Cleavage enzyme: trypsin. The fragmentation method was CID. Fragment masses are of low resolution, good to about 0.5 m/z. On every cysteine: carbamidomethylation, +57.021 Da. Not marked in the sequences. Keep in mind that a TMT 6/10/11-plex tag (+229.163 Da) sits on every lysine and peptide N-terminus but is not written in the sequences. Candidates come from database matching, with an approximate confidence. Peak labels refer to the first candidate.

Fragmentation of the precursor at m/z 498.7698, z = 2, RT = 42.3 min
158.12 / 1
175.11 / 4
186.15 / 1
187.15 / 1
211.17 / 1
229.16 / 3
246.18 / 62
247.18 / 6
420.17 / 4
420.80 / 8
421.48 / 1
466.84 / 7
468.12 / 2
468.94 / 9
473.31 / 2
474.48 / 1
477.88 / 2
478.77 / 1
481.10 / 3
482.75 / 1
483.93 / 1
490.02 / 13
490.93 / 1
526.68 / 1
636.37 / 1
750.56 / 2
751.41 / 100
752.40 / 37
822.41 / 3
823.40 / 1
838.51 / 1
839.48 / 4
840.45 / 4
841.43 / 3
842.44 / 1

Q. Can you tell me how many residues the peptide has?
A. Peptide length = 7 residues.

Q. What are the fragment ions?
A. 175.11 y(1); 246.18 y(2); 473.31 b(3); 636.37 b(4); 751.41 b(5); 822.41 b(6); 229.16 y(2)-NH3; 490.02 p-H2O++; 752.40 b(5) M+1; 823.40 b(6) M+1

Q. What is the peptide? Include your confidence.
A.
* GSVYDAR (95%)

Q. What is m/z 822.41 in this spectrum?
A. What appears at m/z 822.41 is b(6), namely the first 6 residues (GSVYDA), charge 1+.

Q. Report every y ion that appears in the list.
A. y1 and y2.

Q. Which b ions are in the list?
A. b3, b4, b5 and b6.